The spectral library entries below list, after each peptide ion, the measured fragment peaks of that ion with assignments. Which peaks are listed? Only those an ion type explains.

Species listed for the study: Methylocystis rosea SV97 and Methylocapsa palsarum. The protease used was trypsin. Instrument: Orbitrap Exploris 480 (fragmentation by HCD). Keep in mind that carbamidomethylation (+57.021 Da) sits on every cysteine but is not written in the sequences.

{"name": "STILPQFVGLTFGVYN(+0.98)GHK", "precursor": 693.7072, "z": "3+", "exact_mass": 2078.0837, "data": [[284.16,100,"b3-18"],[226.12,57,"int PQ"],[832.93,56,"y15^2"],[1193.60,37,"y11"],[302.17,37,"b3"],[775.38,36,"y7"],[373.19,36,"int PQF"],[1023.49,30,"y9"],[472.26,27,"int PQFV"],[456.22,25,"y4"],[922.45,23,"y8"],[619.29,23,"y5"],[189.09,20,"b2"],[720.38,14,"y13^2"],[198.13,13,"int PQ-28"]]}
How sure: 95%